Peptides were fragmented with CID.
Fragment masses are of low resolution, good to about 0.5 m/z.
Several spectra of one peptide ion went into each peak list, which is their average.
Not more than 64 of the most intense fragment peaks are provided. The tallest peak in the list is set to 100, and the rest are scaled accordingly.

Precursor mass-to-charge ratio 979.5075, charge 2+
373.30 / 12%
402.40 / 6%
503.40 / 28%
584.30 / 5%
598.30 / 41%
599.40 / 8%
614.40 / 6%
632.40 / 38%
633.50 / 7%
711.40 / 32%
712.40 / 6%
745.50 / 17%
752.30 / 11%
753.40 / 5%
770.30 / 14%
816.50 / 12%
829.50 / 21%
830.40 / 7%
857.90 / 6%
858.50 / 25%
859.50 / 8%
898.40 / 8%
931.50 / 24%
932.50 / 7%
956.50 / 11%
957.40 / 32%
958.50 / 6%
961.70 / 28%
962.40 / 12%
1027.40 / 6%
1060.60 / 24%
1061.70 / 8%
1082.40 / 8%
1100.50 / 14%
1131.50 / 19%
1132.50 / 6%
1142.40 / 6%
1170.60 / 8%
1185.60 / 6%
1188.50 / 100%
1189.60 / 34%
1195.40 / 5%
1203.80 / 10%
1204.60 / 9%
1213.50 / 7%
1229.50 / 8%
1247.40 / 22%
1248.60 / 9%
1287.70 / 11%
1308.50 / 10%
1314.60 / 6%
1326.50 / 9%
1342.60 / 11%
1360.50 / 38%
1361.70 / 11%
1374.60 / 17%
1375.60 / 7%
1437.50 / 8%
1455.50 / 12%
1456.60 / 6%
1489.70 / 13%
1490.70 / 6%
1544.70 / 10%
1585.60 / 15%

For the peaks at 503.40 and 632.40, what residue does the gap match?
gap=129.00; residue=glutamate (E); residue mass=129.04

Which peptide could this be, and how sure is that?
1) LLEIDSVGAEDALETNLR | 99%

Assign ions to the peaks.
y3	402.40
y4	503.40
b5	584.30
y5-H2O	614.40
y5	632.40
y5 isotope	633.50
y6	745.50
b7-H2O	752.30
b7-H2O isotope	753.40
b7	770.30
y7	816.50
b9	898.40
y8	931.50
y8 isotope	932.50
b10	1027.40
y9	1060.60
y9 isotope	1061.70
y10	1131.50
y10 isotope	1132.50
b11	1142.40
y11-H2O	1170.60
a12	1185.60
y11	1188.50
y11 isotope	1189.60
b12-H2O	1195.40
b12	1213.50
y12	1287.70
b13	1326.50
y13	1374.60
y13 isotope	1375.60
b14	1455.50
b14 isotope	1456.60
y14	1489.70
y14 isotope	1490.70

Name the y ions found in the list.
y3, y4, y5, y6, y7, y8, y9, y10, y11, y12, y13 and y14.

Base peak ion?
At m/z 1188.50 the ion is y11, which denotes the last 11 residues (GAEDALETNLR), charge 1+.

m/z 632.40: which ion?
The peak at m/z 632.40 is assigned to y5, which represents the last 5 residues (ETNLR), charge 1+.

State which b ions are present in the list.
b5, b7, b9, b10, b11, b12, b13 and b14.